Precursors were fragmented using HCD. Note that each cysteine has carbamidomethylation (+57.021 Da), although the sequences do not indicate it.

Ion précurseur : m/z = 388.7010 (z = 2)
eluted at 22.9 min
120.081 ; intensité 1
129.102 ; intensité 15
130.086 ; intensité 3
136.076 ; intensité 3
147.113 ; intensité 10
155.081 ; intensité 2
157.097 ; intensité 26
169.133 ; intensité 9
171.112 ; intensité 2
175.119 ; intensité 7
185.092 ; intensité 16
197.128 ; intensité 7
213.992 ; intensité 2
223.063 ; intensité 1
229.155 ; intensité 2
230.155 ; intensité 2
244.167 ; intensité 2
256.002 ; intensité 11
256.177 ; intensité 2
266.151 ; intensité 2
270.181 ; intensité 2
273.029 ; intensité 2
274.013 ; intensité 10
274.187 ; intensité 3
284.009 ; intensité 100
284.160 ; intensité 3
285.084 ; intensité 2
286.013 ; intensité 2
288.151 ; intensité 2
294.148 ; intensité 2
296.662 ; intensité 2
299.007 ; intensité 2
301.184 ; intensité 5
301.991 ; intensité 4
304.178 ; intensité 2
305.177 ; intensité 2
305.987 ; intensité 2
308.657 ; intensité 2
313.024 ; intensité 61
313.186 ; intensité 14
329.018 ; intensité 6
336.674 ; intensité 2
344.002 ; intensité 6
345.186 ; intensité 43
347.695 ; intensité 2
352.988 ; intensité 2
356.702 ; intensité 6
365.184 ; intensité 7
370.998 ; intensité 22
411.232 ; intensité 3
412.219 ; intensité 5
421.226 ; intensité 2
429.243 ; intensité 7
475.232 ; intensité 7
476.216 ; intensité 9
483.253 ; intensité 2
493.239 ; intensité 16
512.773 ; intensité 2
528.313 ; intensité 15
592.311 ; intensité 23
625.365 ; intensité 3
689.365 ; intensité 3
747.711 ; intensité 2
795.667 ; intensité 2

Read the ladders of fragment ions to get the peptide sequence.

Neutral mass 775.387 Da (precursor m/z 388.7010, 2+).

y series, read from the C-terminus, beginning at water plus a proton (19.018):
y1 147.113: +128.095 = K
y2 294.148: +147.035 = M(+15.99)
y3 365.184: +71.036 = A
y4 493.239: +128.055 = Q
y5 592.311: +99.072 = V
y6 689.365: +97.054 = P
Gap from the last y ion to MH+: 87.03 = S

b series from the N-terminal end, starting value H+ (1.007):
b2 185.092: +184.085 = maybe P + S; order not shown
b3 284.160: +99.068 = V
b4 412.219: +128.059 = Q
b5 483.253: +71.034 = A
Last b ion to whole peptide (MH+, less water): 275.13 = maybe F + Q, or K + M(+15.99); order not shown

The peptide comes out as SPVQAM[Oxidation]K, calculated mass 775.390 Da.

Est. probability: 99%
Annotation: 129.102 y(1)-H2O, 130.086 y(1)-NH3, 147.113 y(1), 157.097 a(2), 185.092 b(2), 266.151 b(3)-H2O, 284.160 b(3), 288.151 y(5)-NH3²⁺, 294.148 y(2), 296.662 y(5)²⁺, 301.184 y(3)-CH4SO, 313.186 y(6)-CH4SO²⁺, 336.674 y(6)-NH3²⁺, 345.186 y(6)²⁺, 356.702 p-CH4SO²⁺, 365.184 y(3), 412.219 b(4), 429.243 y(4)-CH4SO, 475.232 y(4)-H2O, 476.216 y(4)-NH3, 483.253 b(5), 493.239 y(4), 528.313 y(5)-CH4SO, 592.311 y(5), 625.365 y(6)-CH4SO, 689.365 y(6)